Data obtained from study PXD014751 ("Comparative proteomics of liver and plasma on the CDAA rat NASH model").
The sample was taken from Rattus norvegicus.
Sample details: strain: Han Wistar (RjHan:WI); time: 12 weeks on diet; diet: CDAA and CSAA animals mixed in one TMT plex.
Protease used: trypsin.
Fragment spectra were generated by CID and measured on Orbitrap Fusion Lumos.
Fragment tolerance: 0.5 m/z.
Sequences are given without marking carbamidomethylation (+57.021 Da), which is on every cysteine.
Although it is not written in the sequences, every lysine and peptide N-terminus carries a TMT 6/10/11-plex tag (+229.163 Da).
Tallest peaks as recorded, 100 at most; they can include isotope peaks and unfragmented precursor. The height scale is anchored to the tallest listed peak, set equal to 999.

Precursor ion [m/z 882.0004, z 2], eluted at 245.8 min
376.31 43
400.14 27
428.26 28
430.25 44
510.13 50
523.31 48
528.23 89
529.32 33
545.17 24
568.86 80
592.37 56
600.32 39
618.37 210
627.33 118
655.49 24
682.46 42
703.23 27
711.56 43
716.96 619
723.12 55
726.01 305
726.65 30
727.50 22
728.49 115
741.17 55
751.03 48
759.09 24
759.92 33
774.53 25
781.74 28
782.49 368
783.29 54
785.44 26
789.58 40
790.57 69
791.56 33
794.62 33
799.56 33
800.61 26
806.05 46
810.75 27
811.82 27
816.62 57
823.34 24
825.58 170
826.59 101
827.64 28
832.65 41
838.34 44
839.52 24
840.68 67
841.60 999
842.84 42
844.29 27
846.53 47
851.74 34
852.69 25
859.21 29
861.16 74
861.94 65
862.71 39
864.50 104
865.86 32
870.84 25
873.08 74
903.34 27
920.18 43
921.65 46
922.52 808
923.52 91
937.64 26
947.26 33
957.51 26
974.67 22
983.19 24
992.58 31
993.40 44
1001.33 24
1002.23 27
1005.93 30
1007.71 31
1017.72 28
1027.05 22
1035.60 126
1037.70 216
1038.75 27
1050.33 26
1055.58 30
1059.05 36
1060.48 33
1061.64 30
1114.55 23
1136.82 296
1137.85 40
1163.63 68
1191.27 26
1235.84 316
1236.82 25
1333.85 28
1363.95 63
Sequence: SLGLQIPVVVQSMY
Posterior probability: 99%
PTMs: only the fixed ones; Elemental formula: C78[13C]4H136N17[15N]O22S; Calculated monoisotopic mass: 1761.9902 Da; Mass error: -2.2 ppm; Bonds covered: 9 of 13; From protein: Phytanoyl-CoA dioxygenase domain-containing protein 1 (Phyhd1, Q5BJP9); Taxon: Rattus norvegicus; Observed mass: 1761.986 Da; Specificity: one end was not made by the enzyme; Order not shown by the fragments: S1-L2, G3-L4, S12-Y14
Peak assignments: {"400.14": "y3", "430.25": "b2", "528.23": "y4", "529.32": "y4 isotope", "627.33": "y5", "711.56": "b5-NH3", "728.49": "b5", "825.58": "y7", "826.59": "y7 isotope", "841.60": "b6", "921.65": "b7-NH3", "922.52": "y8", "923.52": "y8 isotope", "1035.60": "y9", "1037.70": "b8", "1038.75": "b8 isotope", "1136.82": "b9", "1137.85": "b9 isotope", "1163.63": "y10", "1235.84": "b10", "1236.82": "b10 isotope", "1333.85": "y12", "1363.95": "b11"}